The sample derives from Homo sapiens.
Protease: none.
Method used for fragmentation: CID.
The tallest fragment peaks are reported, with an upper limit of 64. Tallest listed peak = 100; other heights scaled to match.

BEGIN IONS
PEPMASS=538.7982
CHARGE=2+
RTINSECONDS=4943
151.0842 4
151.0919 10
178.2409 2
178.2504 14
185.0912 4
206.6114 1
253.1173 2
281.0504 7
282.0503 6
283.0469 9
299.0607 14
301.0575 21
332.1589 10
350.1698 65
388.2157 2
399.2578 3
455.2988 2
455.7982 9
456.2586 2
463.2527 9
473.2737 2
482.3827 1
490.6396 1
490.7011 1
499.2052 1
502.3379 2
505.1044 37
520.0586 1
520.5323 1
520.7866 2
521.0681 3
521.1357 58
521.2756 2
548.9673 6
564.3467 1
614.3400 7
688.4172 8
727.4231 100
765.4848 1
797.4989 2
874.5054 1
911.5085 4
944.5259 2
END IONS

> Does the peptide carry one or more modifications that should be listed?
No modification to report.

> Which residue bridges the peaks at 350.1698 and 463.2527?
Observed difference: 113.0829. Matching residue: leucine or isoleucine (L/I). Residue mass: 113.0841.

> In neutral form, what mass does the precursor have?
The calculation (m/z − 1.00728) × 2 returns 1075.582 Da.

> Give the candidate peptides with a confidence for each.
RIASWLPSF
Assignment confidence: 0.99

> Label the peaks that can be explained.
253.1173 = y2; 350.1698 = y3; 463.2527 = y4; 614.3400 = b5; 727.4231 = b6; 911.5085 = b8; 456.2586 = b8 2+; 332.1589 = y3-H2O; 185.0912 = internal PS

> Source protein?
E3 ubiquitin-protein ligase AMFR (AMFR, Q9UKV5), residues 428 to 436.

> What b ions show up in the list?
b5, b6 and b8.

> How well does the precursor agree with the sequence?
From the calculated m/z, 538.7980, an error of +0.4 ppm follows.